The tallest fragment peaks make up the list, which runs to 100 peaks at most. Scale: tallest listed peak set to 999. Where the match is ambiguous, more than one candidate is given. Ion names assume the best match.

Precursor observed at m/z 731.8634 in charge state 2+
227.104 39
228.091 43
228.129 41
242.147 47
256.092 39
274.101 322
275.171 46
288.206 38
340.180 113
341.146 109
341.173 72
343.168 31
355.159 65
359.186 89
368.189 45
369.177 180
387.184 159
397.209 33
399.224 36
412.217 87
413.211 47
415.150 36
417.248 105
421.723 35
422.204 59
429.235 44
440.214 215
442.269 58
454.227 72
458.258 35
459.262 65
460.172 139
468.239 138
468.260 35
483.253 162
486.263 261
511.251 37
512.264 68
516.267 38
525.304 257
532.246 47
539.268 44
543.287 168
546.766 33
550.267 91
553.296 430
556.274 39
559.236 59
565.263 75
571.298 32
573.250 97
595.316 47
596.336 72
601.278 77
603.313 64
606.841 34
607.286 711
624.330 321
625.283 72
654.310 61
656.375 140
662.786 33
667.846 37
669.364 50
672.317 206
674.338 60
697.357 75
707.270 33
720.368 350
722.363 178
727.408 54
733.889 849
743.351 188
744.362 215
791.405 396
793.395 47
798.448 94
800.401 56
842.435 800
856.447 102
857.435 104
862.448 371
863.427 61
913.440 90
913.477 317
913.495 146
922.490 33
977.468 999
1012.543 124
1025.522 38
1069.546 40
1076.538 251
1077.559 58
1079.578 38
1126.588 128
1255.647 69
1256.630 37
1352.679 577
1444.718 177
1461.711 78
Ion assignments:
| m/z | ion |
|---|---|
| 275.171 | y3 |
| 422.204 | y4 |
| 550.267 | y5 |
| 607.286 | y6 |
| 720.368 | y7 |
| 791.405 | y8 |
| 862.448 | y9 |
| 977.468 | y10 |
| 1076.538 | y11 |
| 595.316 | y12^2 |
| 274.101 | b3 |
| 387.184 | b4 |
| 486.263 | b5 |
| 601.278 | b6 |
| 672.317 | b7 |
| 743.351 | b8 |
| 856.447 | b9 |
| 913.477 | b10 |
| 543.287 | y6-CH4SO |
| 656.375 | y7-CH4SO |
| 727.408 | y8-CH4SO |
| 798.448 | y9-CH4SO |
| 1012.543 | y11-CH4SO |
| 256.092 | b3-H2O |
| 369.177 | b4-H2O |
| 468.239 | b5-H2O |
| 654.310 | b7-H2O |
| 458.258 | a5 |
| 242.147 | internal-AIG |
| 399.224 | internal-LVDA |
| 429.235 | internal-DTLV |
Possible sequences:
  GDTLVDAAIGQM(+15.99)GAK	99%
Modified residues: oxidation on M12 | Chemical formula: C60H103N17O23S | Theoretical neutral mass: 1461.7133 Da | Share of listed intensity explained: 44% | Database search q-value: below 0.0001 | Source protein: ATP synthase subunit b (atpF, Q9AB66) | Protein's organism: Caulobacter vibrioides | Measured neutral mass: 1461.712 Da

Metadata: The material is from Caulobacter vibrioides NA1000. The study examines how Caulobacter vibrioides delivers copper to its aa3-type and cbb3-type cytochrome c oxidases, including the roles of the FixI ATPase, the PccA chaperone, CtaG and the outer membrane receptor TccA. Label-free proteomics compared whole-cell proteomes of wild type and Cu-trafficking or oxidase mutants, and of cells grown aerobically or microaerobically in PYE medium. Protease: trypsin. Instrument: timsTOF Pro.